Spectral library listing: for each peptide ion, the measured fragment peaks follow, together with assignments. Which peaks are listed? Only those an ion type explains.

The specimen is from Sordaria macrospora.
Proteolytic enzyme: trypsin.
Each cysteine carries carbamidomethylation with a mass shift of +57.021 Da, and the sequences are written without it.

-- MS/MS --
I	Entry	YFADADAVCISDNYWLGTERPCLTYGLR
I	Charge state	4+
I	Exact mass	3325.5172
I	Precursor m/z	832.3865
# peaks
#1 m/z 246.127, Int. 11.6 (int CI-CO)
#2 m/z 258.110, Int. 4.1 (int ADA)
#3 m/z 260.107, Int. 1.2 (int VC)
#4 m/z 274.124, Int. 3.8 (int CI)
#5 m/z 283.144, Int. 31.3 (a2)
#6 m/z 286.140, Int. 1.2 (int DAV)
#7 m/z 302.099, Int. 3.3 (int DAD)
#8 m/z 311.139, Int. 13.2 (b2)
#9 m/z 317.109, Int. 2.6 (int SDN)
#10 m/z 328.198, Int. 1.3 (y3-NH3)
#11 m/z 334.140, Int. 3.0 (int FAD)
#12 m/z 357.177, Int. 1.4 (int ADAV)
#13 m/z 361.155, Int. 2.1 (int CIS)
#14 m/z 373.136, Int. 8.8 (int ADAD)
#15 m/z 382.177, Int. 4.0 (b3)
#16 m/z 480.174, Int. 3.4 (int SDNY)
#17 m/z 497.202, Int. 4.8 (b4)
#18 m/z 632.826, Int. 1.5 (y10²⁺)
#19 m/z 665.253, Int. 6.0 (b6-H2O)
#20 m/z 754.302, Int. 16.5 (b7)
#21 m/z 825.378, Int. 1.4 (a8)
#22 m/z 835.359, Int. 4.4 (b8-H2O)
#23 m/z 853.370, Int. 14.2 (b8)
#24 m/z 979.501, Int. 16.8 (y8)
#25 m/z 991.482, Int. 2.7 (y16-NH3²⁺)
#26 m/z 1013.403, Int. 9.3 (b9)
#27 m/z 1092.010, Int. 3.0 (y18-H2O²⁺)
#28 m/z 1126.485, Int. 2.3 (b10)
#29 m/z 1135.609, Int. 5.3 (y9)
#30 m/z 1149.061, Int. 4.6 (y19-NH3²⁺)
#31 m/z 1229.078, Int. 5.0 (y20-NH3²⁺)
#32 m/z 1237.593, Int. 6.8 (y20²⁺)
#33 m/z 1238.085, Int. 17.6 (y20²⁺ 13C)
#34 m/z 1287.106, Int. 1.4 (y21²⁺)
#35 m/z 1405.676, Int. 3.8 (y12-NH3)
#36 m/z 1406.659, Int. 3.7 (y24-H2O²⁺)
#37 m/z 1422.715, Int. 100.0 (y12)
#38 m/z 1442.589, Int. 1.2 (b13)
#39 m/z 1517.779, Int. 2.5 (y13-H2O)
#40 m/z 1535.799, Int. 81.0 (y13)
#41 m/z 1721.877, Int. 91.5 (y14)
#42 m/z 1884.941, Int. 24.2 (y15)
#43 m/z 1998.980, Int. 40.4 (y16)
#44 m/z 2096.968, Int. 7.5 (y17-NH3)
#45 m/z 2114.012, Int. 25.1 (y17)
#46 m/z 2201.040, Int. 95.1 (y18)
#47 m/z 2314.128, Int. 33.1 (y19)
Confidence: very strong

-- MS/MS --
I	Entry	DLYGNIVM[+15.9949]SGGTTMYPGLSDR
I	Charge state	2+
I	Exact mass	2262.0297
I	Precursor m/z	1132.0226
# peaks
#1 m/z 172.072, Int. 1.6 (int GN)
#2 m/z 175.119, Int. 12.0 (y1)
#3 m/z 201.123, Int. 5.3 (a2)
#4 m/z 229.117, Int. 6.8 (b2)
#5 m/z 285.155, Int. 6.5 (int GNI)
#6 m/z 290.147, Int. 1.5 (y2)
#7 m/z 327.204, Int. 1.5 (int NIV)
#8 m/z 335.135, Int. 10.9 (int YGN)
#9 m/z 377.178, Int. 11.7 (y3)
#10 m/z 392.180, Int. 2.6 (b3)
#11 m/z 448.216, Int. 4.6 (int LYGN)
#12 m/z 546.219, Int. 8.1 (b5-NH3)
#13 m/z 547.288, Int. 2.3 (y5)
#14 m/z 563.243, Int. 11.3 (b5)
#15 m/z 627.308, Int. 2.2 (y6-NH3)
#16 m/z 644.335, Int. 100.0 (y6)
#17 m/z 658.314, Int. 1.9 (b6-H2O)
#18 m/z 659.309, Int. 10.9 (b6-NH3)
#19 m/z 676.329, Int. 23.9 (b6)
#20 m/z 758.372, Int. 4.6 (b7-NH3)
#21 m/z 775.398, Int. 3.1 (b7)
#22 m/z 807.401, Int. 21.9 (y7)
#23 m/z 938.433, Int. 4.2 (y8)
#24 m/z 1140.540, Int. 2.1 (y10)
#25 m/z 1254.559, Int. 11.7 (y12)
#26 m/z 1324.568, Int. 2.3 (y13-NH3)
#27 m/z 1341.607, Int. 15.7 (y13)
#28 m/z 1471.612, Int. 4.2 (y14-NH3)
#29 m/z 1488.645, Int. 35.0 (y14)
#30 m/z 1587.734, Int. 14.8 (y15)
Confidence: very strong